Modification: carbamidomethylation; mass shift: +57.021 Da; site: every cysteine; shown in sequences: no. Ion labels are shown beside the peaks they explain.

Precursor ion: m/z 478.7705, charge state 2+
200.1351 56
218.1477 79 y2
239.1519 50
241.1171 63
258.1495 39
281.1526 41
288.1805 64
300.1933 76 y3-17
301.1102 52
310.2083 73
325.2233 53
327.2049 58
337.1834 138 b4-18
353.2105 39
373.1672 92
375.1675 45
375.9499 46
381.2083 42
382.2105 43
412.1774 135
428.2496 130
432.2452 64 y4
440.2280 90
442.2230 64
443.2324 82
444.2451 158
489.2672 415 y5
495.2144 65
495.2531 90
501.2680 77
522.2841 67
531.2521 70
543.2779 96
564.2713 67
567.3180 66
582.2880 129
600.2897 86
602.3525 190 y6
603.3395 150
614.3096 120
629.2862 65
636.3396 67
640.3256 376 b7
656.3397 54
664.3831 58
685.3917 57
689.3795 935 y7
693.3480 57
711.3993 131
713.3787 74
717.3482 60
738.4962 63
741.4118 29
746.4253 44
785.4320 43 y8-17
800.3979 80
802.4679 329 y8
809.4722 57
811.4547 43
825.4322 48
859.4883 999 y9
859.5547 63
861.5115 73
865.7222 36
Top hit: PGLSIGDVAK (prob. 0.95)
Modifications: none; Molecular formula: C42H73N11O14; Mass error: -7.7 ppm; Explained intensity: 49%; Bond coverage: 8 of 9; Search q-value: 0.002

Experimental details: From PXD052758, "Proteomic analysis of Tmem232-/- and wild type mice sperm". The sample is from Mus musculus. Recorded for this sample: material: sperm from caudal epididymis; time: 8 weeks old; multiplexed genotypes: Tmem232 knockout and wild type. The protease used was trypsin. Recorded on timsTOF Pro. These are deconvoluted peaks, so an ion of higher charge, the precursor included, can appear at its 1+ m/z.